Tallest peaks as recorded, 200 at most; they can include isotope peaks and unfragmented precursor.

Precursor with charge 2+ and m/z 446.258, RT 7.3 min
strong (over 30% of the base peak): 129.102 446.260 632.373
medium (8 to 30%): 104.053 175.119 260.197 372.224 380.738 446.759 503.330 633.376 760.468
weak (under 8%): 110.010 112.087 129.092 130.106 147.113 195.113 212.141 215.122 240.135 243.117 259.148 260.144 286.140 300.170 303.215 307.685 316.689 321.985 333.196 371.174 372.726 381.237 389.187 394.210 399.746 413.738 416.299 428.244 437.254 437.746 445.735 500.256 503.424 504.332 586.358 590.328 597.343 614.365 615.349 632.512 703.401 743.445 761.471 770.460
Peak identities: 175.119 [y1]; 303.215 [y2]; 416.299 [y3]; 503.330 [y4]; 632.373 [y5]; 316.689 [y5++]; 760.468 [y6]; 380.738 [y6++]; 260.144 [b2]; 389.187 [b3]; 614.365 [y5-H2O]; 615.349 [y5-NH3]; 307.685 [y5-H2O++]; 743.445 [y6-NH3]; 372.224 [y6-NH3++]; 243.117 [b2-NH3]; 371.174 [b3-H2O]; 437.254 [precursor-H2O++]; 437.746 [precursor-NH3++]; 446.260 [precursor++]; 104.053 [imm M]; 112.087 [imm R-NH3]; 372.726 [y6-NH3++ isotope]; 381.237 [y6++ isotope]; 446.759 [precursor++ isotope]; 504.332 [y4 isotope]; 633.376 [y5 isotope]; 761.471 [y6 isotope]
Leading candidate: MKESLKR (prob. 0.99)
Modifications: none; Intensity explained: 76%; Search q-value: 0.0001; Protein: Ketol-acid reductoisomerase (NADP(+)) (ilvC, B2URB8); Taxon: Akkermansia muciniphila; Observed mass: 890.501 Da; Residues the ladder does not order: none

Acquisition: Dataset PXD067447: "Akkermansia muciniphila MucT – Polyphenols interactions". The specimen is from Akkermansia muciniphila ATCC BAA-835. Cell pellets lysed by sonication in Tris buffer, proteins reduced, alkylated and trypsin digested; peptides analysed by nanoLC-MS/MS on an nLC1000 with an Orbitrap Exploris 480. Recorded for this sample: strain: MucT (ATCC BAA-835); material: cells; medium: basal medium; treatment: vehicle control; time: 21 h. Protein cleavage by trypsin. Mass spectrometer Orbitrap Exploris 480, fragmentation HCD.